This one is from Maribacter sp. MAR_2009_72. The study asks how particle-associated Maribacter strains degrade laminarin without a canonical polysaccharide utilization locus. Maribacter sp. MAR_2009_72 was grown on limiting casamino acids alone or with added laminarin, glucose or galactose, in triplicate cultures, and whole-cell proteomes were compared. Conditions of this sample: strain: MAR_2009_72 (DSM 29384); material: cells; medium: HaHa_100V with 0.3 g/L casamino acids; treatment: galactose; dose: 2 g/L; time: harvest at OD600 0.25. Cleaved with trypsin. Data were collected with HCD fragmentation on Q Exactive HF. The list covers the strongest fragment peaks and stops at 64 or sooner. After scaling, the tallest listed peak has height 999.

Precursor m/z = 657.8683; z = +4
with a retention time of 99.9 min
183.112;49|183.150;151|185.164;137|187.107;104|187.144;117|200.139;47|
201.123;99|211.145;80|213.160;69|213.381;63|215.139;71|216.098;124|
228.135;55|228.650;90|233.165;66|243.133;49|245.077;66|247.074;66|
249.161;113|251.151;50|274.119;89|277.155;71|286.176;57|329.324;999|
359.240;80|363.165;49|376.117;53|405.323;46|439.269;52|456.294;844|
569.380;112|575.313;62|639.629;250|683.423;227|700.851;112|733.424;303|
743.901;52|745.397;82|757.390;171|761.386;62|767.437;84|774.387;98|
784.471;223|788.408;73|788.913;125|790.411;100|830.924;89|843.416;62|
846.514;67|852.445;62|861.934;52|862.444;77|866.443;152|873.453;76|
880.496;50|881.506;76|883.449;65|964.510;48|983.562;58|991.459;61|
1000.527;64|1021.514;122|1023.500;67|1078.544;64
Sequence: ALKEDFGIQFHNLFAITNLPIAR (probable)
Mods: none; Cleavages seen: 10 of 22; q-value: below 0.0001; Observed mass: 2627.444 Da; Stretches of unproven order: A1-G7, I8-N12, I21-R23
Peak identities: 228.65 -> y4^2 | 286.18 -> int. AIT | 359.24 -> y3 | 439.27 -> y4-NH3 | 456.29 -> y4 | 569.38 -> y5 | 683.42 -> y6 | 700.85 -> b12^2 | 757.39 -> b13^2 | 761.39 -> b7 | 767.44 -> y7-NH3 | 784.47 -> y7 | 830.92 -> b14^2 | 866.44 -> b15^2 | 964.51 -> b17-H2O^2 | 1021.51 -> b18-H2O^2 | 1078.54 -> b19-NH3^2